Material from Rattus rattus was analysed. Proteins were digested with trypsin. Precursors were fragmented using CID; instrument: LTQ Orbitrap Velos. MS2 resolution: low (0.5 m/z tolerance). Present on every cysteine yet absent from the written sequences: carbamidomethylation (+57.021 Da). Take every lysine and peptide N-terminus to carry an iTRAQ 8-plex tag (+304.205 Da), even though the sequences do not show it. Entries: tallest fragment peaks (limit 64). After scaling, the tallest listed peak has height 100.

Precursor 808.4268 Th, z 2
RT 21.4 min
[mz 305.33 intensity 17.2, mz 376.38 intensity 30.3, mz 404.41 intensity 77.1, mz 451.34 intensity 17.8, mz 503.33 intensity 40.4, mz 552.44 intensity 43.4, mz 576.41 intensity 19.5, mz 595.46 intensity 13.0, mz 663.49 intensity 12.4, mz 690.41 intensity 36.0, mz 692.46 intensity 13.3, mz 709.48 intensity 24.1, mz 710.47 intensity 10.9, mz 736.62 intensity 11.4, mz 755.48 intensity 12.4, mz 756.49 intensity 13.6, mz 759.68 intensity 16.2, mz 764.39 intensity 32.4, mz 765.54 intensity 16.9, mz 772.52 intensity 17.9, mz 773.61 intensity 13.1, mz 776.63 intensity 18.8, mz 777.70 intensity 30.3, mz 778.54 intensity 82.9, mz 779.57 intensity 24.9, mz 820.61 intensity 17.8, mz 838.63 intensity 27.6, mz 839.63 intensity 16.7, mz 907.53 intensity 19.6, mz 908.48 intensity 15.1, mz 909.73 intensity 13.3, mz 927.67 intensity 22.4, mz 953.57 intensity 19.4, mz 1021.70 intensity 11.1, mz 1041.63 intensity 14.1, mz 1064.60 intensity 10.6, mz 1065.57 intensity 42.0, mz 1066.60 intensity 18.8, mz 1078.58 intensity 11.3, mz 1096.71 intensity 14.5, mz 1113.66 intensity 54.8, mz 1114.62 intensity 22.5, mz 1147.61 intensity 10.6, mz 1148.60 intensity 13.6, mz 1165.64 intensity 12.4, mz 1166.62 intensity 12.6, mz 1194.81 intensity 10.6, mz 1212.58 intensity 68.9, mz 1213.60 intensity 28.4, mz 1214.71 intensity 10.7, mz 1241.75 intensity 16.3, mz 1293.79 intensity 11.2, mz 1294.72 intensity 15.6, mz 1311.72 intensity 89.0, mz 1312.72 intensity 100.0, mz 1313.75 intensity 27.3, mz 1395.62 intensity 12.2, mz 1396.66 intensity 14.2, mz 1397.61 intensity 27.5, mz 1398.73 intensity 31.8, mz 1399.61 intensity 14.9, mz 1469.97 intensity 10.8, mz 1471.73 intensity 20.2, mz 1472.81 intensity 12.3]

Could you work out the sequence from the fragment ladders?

The uncharged mass of the precursor at m/z 808.4268 (2+) is 1614.839 Da.

Series: y; read from: C-terminus; start: water plus a proton (19.018):
y1 451.34: +432.32 = K(+304.21)
y3 595.46: +144.12 = a gap that may be G + S (this step gives no order)
y4 709.48: +114.02 = N
y5 838.63: +129.15 = E
y6 953.57: +114.94 = D
y7 1113.66: +160.09 = C(+57.02)
y8 1212.58: +98.92 = V
Interval from the last y ion to the full peptide (MH+): 403.27 = V with the terminal +304.21

Here is the b series, read from the N-terminus and starting from a proton (1.007):
b1 404.41: +403.40 = V with the terminal +304.21
b2 503.33: +98.92 = V
b3 663.49: +160.16 = C(+57.02)
b4 778.54: +115.05 = D
b5 907.53: +128.99 = E
b6 1021.70: +114.17 = N
b7 1078.58: +56.88 = G
b8 1165.64: +87.06 = S
Remaining mass between the last b ion and MH+ - H2O: 432.20 = K(+304.21)

So the match is VVCDENGSK, and its mass works out to 1614.850 Da.

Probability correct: 99%
Labelled peaks: 376.38 -> a1 | 404.41 -> b1 | 451.34 -> y1 | 503.33 -> b2 | 595.46 -> y3 | 663.49 -> b3 | 692.46 -> y4-NH3 | 709.48 -> y4 | 710.47 -> y4 M+1 | 778.54 -> b4 | 779.57 -> b4 M+1 | 838.63 -> y5 | 839.63 -> y5 M+1 | 907.53 -> b5 | 953.57 -> y6 | 1021.70 -> b6 | 1078.58 -> b7 | 1113.66 -> y7 | 1114.62 -> y7 M+1 | 1147.61 -> b8-H2O | 1148.60 -> b8-NH3 | 1165.64 -> b8 | 1212.58 -> y8 | 1213.60 -> y8 M+1